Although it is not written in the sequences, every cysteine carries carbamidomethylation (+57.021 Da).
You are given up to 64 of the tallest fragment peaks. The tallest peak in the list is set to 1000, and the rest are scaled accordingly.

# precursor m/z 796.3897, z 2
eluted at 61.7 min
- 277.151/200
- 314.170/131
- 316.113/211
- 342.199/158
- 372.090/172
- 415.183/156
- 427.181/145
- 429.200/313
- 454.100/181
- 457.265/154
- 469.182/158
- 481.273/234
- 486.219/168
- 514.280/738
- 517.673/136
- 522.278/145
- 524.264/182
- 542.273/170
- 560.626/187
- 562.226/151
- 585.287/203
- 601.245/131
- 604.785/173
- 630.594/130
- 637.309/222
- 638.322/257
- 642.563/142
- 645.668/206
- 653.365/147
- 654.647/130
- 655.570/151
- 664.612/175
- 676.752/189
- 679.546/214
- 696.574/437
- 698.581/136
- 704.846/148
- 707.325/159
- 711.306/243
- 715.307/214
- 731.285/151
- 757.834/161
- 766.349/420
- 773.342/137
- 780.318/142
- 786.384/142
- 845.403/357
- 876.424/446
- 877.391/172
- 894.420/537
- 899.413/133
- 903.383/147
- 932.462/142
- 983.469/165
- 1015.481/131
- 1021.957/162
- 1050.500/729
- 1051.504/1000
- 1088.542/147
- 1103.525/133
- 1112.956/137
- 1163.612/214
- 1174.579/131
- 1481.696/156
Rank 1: LAEDLGVQEDVEFK
Confidence in the match: 0.90
Modified residues: none
Monoisotopic mass: 1590.7777 Da
Precursor mass error: -8.1 ppm
Source protein: GDP-Man:Man(3)GlcNAc(2)-PP-Dol alpha-1,2-mannosyltransferase (ALG11, A0AAA9T257)
Protein positions: 360-373
Protein's organism: Bos taurus
Neutral mass: 1590.765 Da
Residues whose order the peaks leave open: L1-E3, G6-V7, D10-K14
Peak assignments: 637.309: y5 | 766.349: y6 | 894.420: y7 | 1050.500: y9 | 1163.612: y10 | 314.170: b3 | 429.200: b4 | 542.273: b5 | 277.151: y2-NH3 | 876.424: y7-H2O | 877.391: y7-NH3 | 524.264: b5-H2O | 514.280: a5 | 316.113: internal AED | 415.183: internal EDLG

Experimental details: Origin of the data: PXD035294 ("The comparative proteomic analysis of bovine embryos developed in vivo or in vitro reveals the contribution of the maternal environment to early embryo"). Source species: Bos taurus. Protease: trypsin. The spectra were recorded on timsTOF.